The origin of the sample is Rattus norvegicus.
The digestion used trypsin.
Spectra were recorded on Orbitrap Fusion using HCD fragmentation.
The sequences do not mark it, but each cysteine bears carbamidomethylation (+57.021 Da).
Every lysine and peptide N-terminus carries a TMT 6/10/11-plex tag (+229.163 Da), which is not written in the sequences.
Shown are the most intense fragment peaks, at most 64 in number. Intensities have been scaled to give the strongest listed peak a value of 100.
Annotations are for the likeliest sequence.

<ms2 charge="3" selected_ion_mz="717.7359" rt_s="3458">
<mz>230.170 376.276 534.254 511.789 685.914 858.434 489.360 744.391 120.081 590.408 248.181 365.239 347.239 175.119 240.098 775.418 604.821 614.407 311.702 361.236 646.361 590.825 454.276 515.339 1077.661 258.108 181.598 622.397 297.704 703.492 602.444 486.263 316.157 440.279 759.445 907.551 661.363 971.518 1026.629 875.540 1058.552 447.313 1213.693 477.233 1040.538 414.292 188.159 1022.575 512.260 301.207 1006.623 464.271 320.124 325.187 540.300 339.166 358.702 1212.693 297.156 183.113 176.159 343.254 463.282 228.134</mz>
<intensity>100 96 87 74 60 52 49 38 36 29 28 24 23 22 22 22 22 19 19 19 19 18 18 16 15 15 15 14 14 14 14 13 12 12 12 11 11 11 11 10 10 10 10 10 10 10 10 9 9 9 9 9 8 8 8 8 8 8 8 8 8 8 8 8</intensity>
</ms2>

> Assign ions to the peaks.
120.081 F immonium, 230.170 cleaved tag, 320.124 internal FGD, 325.187 internal PLN, 376.276 y(1), 477.233 b(2), 489.360 y(2), 534.254 b(3), 590.408 y(3), 703.492 y(4), 744.391 b(5), 858.434 b(6), 875.540 y(6), 971.518 b(7), 1040.538 b(8)-H2O, 1058.552 b(8)

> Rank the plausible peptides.
SCGPLNLSAFGDLTIK, firm, 99%

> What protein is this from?
Multivesicular body subunit 12A (Mvb12a, Q6P777), residues 228 to 243 (not unique: other genes encoding it, 1).